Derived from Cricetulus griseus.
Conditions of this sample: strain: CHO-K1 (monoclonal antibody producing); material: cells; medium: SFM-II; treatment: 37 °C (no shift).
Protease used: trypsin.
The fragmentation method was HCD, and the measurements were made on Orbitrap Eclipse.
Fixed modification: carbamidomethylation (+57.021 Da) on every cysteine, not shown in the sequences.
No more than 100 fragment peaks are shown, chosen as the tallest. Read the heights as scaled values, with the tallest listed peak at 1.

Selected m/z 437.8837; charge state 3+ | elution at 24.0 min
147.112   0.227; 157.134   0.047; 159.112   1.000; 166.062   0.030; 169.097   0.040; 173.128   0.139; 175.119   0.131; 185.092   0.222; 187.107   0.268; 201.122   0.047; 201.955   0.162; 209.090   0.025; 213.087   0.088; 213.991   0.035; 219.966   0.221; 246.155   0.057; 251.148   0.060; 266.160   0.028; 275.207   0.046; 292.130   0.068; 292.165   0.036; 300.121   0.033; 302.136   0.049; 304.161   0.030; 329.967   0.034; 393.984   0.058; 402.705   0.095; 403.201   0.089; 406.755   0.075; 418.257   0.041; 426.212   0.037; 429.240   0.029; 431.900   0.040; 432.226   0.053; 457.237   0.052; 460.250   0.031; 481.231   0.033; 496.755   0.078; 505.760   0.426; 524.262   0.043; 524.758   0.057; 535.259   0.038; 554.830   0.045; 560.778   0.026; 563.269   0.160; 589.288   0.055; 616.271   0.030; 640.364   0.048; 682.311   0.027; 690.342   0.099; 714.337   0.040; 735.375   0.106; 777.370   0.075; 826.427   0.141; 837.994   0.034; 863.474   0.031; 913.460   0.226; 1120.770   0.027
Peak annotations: 147.11 = y1, 159.11 = a2, 169.10 = b2-H2O, 185.09 = int PS, 187.11 = b2, 213.09 = int DP, 275.21 = y2, 292.17 = int YK, 302.14 = b3, 457.24 = y8^2, 496.76 = y9-H2O^2, 505.76 = y9^2, 563.27 = y10^2, 640.36 = y5, 826.43 = y7, 913.46 = y8
First choice: SVDPSGETTYKK
Chance of being right: 0.99
Lower-ranked matches: nothing close
Molecular formula: C56H90N14O22 | Theoretical neutral mass: 1310.6354 Da | Error: -4.7 ppm | Explained intensity: 56% | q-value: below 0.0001 | Neutral mass: 1310.629 Da | Order not shown by the fragments: S1-V2, G6-E7, T8-Y10